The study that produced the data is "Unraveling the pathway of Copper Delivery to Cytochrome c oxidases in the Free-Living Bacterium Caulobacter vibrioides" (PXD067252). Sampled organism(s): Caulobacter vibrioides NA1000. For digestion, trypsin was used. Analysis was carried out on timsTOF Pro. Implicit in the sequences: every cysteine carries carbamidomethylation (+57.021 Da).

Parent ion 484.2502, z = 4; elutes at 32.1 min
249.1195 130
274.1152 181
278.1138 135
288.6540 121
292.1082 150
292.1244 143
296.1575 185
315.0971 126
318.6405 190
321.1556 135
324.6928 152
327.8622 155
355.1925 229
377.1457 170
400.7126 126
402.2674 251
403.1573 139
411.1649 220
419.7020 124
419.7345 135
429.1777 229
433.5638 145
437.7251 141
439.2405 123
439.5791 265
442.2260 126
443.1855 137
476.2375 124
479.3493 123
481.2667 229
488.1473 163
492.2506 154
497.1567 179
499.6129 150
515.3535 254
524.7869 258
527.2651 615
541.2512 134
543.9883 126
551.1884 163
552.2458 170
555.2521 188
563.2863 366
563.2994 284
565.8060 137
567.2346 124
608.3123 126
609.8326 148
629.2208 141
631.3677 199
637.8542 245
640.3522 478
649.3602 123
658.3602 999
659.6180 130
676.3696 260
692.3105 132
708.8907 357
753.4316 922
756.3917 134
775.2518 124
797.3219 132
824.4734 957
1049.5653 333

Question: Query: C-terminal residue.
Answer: Arginine, symbol R.

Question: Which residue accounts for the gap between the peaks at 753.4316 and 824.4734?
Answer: Measured gap 71.0418 versus residue mass 71.0371: a match to alanine (A).

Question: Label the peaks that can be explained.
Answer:
| m/z | ion |
|---|---|
| 527.2651 | y4 |
| 640.3522 | y5 |
| 753.4316 | y6 |
| 824.4734 | y7 |
| 481.2667 | y8 2+ |
| 524.7869 | y9 2+ |
| 609.8326 | y11 2+ |
| 658.3602 | y12 2+ |
| 439.2405 | y12 3+ |
| 708.8907 | y13 2+ |
| 565.8060 | y10-NH3 2+ |
| 649.3602 | y12-H2O 2+ |
| 403.1573 | b4-H2O |
| 292.1244 | a3 |
| 296.1575 | int. PTP |
| 355.1925 | int. PAVS |
| 492.2506 | int. PAVSH |
| 563.2863 | int. PAVSHA |

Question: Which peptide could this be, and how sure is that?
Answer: DGFTPTPAVSHAILTHNR
P(correct): 99%
Lower-ranked matches: -

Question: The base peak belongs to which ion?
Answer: The ion at m/z 658.3602 is y12 2+, corresponding to the last 12 residues (PAVSHAILTHNR), charge 2+.

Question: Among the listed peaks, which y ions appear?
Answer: y4, y5, y6, y7, y8, y9, y11, y12 and y13.

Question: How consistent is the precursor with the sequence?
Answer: The deviation from the calculated m/z of 484.2524 is -4.6 ppm.